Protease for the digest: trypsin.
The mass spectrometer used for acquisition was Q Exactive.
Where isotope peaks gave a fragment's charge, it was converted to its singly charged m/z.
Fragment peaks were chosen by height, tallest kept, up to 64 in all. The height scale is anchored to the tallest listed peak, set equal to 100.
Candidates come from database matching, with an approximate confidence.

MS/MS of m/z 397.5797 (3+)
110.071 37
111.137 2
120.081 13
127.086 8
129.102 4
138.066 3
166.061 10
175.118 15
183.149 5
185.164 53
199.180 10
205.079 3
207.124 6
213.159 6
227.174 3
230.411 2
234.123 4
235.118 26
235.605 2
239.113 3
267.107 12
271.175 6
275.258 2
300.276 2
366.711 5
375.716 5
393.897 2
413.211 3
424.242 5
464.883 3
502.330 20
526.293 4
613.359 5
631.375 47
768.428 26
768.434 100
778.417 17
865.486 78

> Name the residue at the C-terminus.
Residue: arginine (R).

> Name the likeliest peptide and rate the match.
VILPHETILR (near certain)

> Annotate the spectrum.
768.43 [y6] | 865.49 [y7] | 185.16 [a2] | 631.38 [y5] | 110.07 [immonium H] | 235.12 [internal-PH] | 502.33 [y4] | 175.12 [y1] | 267.11 [internal-HE] | 199.18 [internal-IL-CO] | 207.12 [internal-PH-CO] | 213.16 [b2] | 271.18 [y2-NH3] | 424.24 [y7-H2O^2] | 613.36 [y5-H2O] | 375.72 [y6-H2O^2] | 227.17 [internal-IL] | 239.11 [internal-HE-CO]